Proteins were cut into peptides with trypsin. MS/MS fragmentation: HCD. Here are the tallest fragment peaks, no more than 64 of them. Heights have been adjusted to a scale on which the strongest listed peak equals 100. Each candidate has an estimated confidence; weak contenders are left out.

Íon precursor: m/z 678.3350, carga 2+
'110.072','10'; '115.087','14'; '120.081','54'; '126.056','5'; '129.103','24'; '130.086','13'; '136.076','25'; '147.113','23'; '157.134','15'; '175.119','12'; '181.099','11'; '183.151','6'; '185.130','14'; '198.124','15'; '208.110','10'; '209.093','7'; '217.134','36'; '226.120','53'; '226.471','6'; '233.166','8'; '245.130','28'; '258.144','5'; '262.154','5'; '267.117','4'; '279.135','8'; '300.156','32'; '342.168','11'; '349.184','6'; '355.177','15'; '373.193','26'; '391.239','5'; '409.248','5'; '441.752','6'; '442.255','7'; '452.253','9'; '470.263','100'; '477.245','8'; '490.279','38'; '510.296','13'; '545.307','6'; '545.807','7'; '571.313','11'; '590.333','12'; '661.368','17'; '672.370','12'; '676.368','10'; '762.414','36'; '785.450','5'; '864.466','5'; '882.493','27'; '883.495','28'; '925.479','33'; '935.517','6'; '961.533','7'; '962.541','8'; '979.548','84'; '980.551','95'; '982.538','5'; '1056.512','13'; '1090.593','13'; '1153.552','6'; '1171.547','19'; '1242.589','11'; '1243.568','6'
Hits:
  LADMYTALQSSR (confidence 99%)
Mods: none; Formula: C57H94N16O20S; Calculated monoisotopic mass: 1354.6551 Da; Mass error: +0.3 ppm; Intensity explained: 27%; Cleavages seen: 11 of 11; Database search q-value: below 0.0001; Residues whose order the peaks leave open: none
Assigned peaks: immonium Y = 136.076, a2 = 157.134, y1 = 175.119, b2 = 185.130, y2-NH3 = 245.130, y2 = 262.154, b3 = 300.156, y3 = 349.184, y7-NH3++ = 373.193, y4 = 477.245, y5 = 590.333, y6 = 661.368, y7 = 762.414, y8 = 925.479, y9 = 1056.512, y10-H2O = 1153.552, y10 = 1171.547, y11 = 1242.589